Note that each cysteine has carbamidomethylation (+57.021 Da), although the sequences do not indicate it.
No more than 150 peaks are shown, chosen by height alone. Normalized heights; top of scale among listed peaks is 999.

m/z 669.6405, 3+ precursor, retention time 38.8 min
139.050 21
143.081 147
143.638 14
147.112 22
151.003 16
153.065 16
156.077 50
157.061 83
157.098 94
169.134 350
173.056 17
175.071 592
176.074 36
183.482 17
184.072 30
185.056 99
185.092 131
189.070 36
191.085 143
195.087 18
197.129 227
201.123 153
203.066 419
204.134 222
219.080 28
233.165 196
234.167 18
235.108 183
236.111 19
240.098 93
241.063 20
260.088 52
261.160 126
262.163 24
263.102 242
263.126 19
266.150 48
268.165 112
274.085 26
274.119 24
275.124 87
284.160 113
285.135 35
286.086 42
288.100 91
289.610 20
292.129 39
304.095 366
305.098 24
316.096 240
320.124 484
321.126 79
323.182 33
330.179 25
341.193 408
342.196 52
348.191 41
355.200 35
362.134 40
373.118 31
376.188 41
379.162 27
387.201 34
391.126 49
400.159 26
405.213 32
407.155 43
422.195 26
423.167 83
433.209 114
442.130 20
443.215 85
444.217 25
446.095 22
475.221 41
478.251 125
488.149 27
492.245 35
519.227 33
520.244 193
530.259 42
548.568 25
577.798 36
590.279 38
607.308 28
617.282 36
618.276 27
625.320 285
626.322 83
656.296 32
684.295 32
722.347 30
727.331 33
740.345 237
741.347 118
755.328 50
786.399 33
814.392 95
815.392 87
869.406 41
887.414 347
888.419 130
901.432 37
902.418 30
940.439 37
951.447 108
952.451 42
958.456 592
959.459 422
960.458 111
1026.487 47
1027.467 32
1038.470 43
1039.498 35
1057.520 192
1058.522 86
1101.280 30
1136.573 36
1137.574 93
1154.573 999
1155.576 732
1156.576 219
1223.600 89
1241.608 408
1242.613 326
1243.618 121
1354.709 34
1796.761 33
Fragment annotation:
y_1+	147.112
y_2+	204.134
y_3+	341.193
y_4+	478.251
y_5+	625.320
y_6+	740.345
y_7+	887.414
y_8+	958.456
y_9+	1057.520
y_10+	1154.573
y_11+	1241.608
b_2+	203.066
b_4+	391.126
y_3-H2O+	323.182
y_7-H2O+	869.406
y_8-H2O+	940.439
y_10-H2O+	1136.573
y_11-H2O+	1223.600
b_2-H2O+	185.056
b_3-H2O+	316.096
b_4-H2O+	373.118
b_5-H2O+	488.149
a_2+	175.071
int. SP-CO	157.098
int. PV-CO	169.134
int. GD	173.056
int. SP	185.092
int. MG	189.070
int. SM-CO	191.085
int. HG	195.087
int. PV	197.129
int. LS	201.123
int. SM	219.080
int. FL-CO	233.165
int. DF-CO	235.108
int. FL	261.160
int. DF	263.102
int. SPV-H2O	266.150
int. PVA	268.165
int. HH	275.124
int. SPV	284.160
int. FH	285.135
int. MGD	304.095
int. GDF	320.124
int. FLS-H2O	330.179
int. FLS	348.191
int. SPVA	355.200
int. DFL	376.188
int. DFH	400.159
int. FHH	422.195
int. GDFL	433.209
int. PVAFD	530.259
a_2+ M+1	176.074
int. FL-CO M+1	234.167
int. DF-CO M+1	236.111
int. FL M+1	262.163
int. MGD M+1	305.098
int. GDF M+1	321.126
y_3+ M+1	342.196
y_5+ M+1	626.322
y_6+ M+1	741.347
y_7+ M+1	888.419
y_8+ M+1	959.459
y_8+ M+2	960.458
y_9+ M+1	1058.522
y_10+ M+1	1155.576
y_10+ M+2	1156.576
y_11+ M+1	1242.613
y_11+ M+2	1243.618
Peptide call: DSMGDFLSPVAFDFHHGK, secure
Modifications: none
Molecular formula: C91H127N23O27S
Calculated mass: 2005.8992 Da
Precursor error: +0.2 ppm
Matched intensity: 81%
From protein: Superoxide dismutase [Fe] (sodB, P43312)
Location: 12-29
Organism: Helicobacter pylori

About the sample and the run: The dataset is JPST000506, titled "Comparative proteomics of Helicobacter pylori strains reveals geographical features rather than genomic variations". Experimental condition: organism: Helicobacter pylori. Digested with trypsin.